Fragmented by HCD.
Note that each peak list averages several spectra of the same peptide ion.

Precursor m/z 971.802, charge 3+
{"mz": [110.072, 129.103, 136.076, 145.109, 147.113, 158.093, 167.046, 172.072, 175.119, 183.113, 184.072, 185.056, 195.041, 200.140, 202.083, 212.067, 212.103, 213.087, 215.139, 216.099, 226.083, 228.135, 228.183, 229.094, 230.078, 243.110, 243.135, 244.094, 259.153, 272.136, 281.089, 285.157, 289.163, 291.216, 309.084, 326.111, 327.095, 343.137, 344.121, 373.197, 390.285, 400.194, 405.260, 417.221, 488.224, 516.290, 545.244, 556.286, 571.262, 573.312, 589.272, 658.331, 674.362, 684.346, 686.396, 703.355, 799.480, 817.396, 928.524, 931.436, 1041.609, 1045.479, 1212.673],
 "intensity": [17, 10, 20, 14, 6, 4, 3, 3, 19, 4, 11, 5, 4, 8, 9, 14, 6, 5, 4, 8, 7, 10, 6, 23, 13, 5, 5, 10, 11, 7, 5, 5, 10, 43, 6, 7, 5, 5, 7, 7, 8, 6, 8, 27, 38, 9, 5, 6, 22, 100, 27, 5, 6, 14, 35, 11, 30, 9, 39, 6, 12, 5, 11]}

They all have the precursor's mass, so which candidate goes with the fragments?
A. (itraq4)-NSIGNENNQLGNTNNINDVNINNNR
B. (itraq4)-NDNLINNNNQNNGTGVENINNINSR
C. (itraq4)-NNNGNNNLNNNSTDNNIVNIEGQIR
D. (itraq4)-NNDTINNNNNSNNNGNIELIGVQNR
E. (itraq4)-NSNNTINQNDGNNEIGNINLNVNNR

D ((itraq4)-NNDTINNNNNSNNNGNIELIGVQNR). In terms of matched b and y ions, the counts are 4 for A, 3 for B, 5 for C, 14 for D and 3 for E.

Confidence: confident, 99%
What each peak is:
mz,ion
145.109,cleaved tag
158.093,y1-NH3
172.072,int(NG)
175.119,y1
184.072,int(NS-H2O)
200.140,int(IN-CO)
202.083,int(NS)
215.139,int(TI)
228.135,int(IN)
229.094,int(NN)
230.078,int(ND)
243.110,int(QN)
243.135,int(IE)
259.153,b1
272.136,y2-NH3
285.157,int(GNI)
289.163,y2
343.137,int(NNN)
373.197,b2
400.194,y3-NH3
417.221,y3
488.224,b3
516.290,y4
556.286,y5-NH3
571.262,b4-H2O
573.312,y5
589.272,b4
684.346,b5-H2O
686.396,y6
799.480,y7
928.524,y8
1041.609,y9
1212.673,y11